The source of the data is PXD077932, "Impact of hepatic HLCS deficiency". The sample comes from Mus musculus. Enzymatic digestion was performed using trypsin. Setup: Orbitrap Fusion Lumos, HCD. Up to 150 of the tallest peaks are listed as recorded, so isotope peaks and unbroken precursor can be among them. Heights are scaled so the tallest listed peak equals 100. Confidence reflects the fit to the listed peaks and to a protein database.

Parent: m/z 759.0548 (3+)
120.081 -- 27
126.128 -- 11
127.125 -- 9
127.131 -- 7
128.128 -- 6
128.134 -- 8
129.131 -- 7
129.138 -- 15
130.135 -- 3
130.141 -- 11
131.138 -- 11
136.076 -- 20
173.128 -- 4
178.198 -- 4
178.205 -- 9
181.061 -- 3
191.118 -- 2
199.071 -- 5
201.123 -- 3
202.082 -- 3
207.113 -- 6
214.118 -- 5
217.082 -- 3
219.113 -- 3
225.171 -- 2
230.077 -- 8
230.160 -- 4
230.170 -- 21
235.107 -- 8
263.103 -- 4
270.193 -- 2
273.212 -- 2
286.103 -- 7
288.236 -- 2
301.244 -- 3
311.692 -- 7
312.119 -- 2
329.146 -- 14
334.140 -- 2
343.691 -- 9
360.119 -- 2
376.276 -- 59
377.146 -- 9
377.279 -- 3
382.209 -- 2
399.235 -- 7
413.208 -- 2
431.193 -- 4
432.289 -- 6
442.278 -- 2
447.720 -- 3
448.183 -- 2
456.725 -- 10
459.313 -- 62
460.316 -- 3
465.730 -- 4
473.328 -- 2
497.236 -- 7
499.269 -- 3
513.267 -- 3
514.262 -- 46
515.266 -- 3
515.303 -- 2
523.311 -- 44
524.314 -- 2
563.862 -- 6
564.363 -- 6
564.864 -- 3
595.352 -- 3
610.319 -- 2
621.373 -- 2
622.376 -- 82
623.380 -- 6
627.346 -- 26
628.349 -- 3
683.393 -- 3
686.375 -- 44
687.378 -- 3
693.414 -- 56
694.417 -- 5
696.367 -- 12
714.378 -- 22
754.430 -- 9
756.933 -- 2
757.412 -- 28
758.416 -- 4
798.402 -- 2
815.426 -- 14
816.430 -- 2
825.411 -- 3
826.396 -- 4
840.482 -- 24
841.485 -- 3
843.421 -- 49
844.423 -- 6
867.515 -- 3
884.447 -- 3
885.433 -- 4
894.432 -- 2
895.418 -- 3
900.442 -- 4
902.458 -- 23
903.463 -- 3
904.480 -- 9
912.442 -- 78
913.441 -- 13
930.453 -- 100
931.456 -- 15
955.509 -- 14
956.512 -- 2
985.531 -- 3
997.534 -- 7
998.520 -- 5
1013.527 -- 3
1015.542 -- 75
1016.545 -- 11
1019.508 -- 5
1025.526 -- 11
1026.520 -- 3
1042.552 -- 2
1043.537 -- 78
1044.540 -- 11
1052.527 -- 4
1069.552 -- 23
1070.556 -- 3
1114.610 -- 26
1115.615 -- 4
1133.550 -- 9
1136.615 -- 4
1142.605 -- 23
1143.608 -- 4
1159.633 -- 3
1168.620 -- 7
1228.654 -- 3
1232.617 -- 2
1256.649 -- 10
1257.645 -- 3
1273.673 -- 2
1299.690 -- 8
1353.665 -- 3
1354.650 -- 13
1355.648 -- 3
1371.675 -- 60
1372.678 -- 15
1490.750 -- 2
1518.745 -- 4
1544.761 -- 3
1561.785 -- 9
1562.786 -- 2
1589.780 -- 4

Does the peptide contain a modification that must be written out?
Yes, report oxidation on M16 and a TMT 6/10/11-plex tag on K17.

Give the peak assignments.
y1 at 376.276, y2 at 523.311, y3 at 686.375, y3++ at 343.691, y4 at 757.412, y5 at 904.480, y6 at 1019.508, y7 at 1133.550, y8 at 1232.617, y11 at 1561.785, b2 at 270.193, b3 at 399.235, b4 at 514.262, b5 at 627.346, b6 at 714.378, b7 at 843.421, b8 at 930.453, b8++ at 465.730, b9 at 1043.537, b10 at 1142.605, b11 at 1256.649, b12 at 1371.675, b13 at 1518.745, b14 at 1589.780, y2-CH4SO at 459.313, y3-CH4SO at 622.376, y3-CH4SO++ at 311.692, y4-CH4SO at 693.414, y5-CH4SO at 840.482, y6-CH4SO at 955.509, y7-CH4SO at 1069.552, y8-CH4SO at 1168.620, y11-NH3 at 1544.761, b3-NH3 at 382.209, b3-H2O++ at 191.118, b4-NH3 at 497.236, b5-NH3 at 610.319, b6-H2O at 696.367, b7-H2O at 825.411, b7-NH3 at 826.396, b7-H2O++ at 413.208, b8-H2O at 912.442, b8-H2O++ at 456.725, b9-H2O at 1025.526, b9-H2O++ at 513.267, b12-H2O at 1353.665, b12-NH3 at 1354.650, a7 at 815.426, a8 at 902.458, a9 at 1015.542, a10 at 1114.610, a11 at 1228.654, a13 at 1490.750, int. LS-CO at 173.128, int. SE-H2O at 199.071, int. LS at 201.123, int. ND-CO at 202.082, int. AY-CO at 207.113, int. VN at 214.118, int. SE at 217.082, int. FA at 219.113, int. ND at 230.077, int. AY at 235.107, int. DF at 263.103, int. VND at 329.146, int. DFA at 334.140, int. NDF at 377.146, int. NDFA at 448.183, immonium F at 120.081, immonium Y at 136.076, cleaved tag at 230.170, reporter at 126.128, reporter at 127.125, reporter at 127.131, reporter at 128.128, reporter at 128.134, reporter at 129.131, reporter at 129.138, reporter at 130.135, reporter at 130.141, reporter at 131.138, y1 iso1 at 377.279, y2-CH4SO iso1 at 460.316, b4 iso1 at 515.266, y2 iso1 at 524.314, y3-CH4SO iso1 at 623.380, b5 iso1 at 628.349, y3 iso1 at 687.378, y4-CH4SO iso1 at 694.417, y4 iso1 at 758.416, a7 iso1 at 816.430, y5-CH4SO iso1 at 841.485, b7 iso1 at 844.423, a8 iso1 at 903.463, b8-H2O iso1 at 913.441, b8 iso1 at 931.456, y6-CH4SO iso1 at 956.512, a9 iso1 at 1016.545, b9 iso1 at 1044.540, y7-CH4SO iso1 at 1070.556, a10 iso1 at 1115.615, b10 iso1 at 1143.608, b11 iso1 at 1257.645, b12-NH3 iso1 at 1355.648, b12 iso1 at 1372.678, y11 iso1 at 1562.786

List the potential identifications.
RLEDLSESIVNDFAYM[Oxidation]K[TMT6plex]
Estimated probability: 0.99

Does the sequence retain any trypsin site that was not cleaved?
The enzyme failed to cut after R1, giving a count of 1.

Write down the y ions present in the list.
y1, y2, y3, y4, y5, y6, y7, y8 and y11.

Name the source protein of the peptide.
Transmembrane emp24 domain-containing protein 10 (Tmed10, Q9D1D4), residues 153 to 169.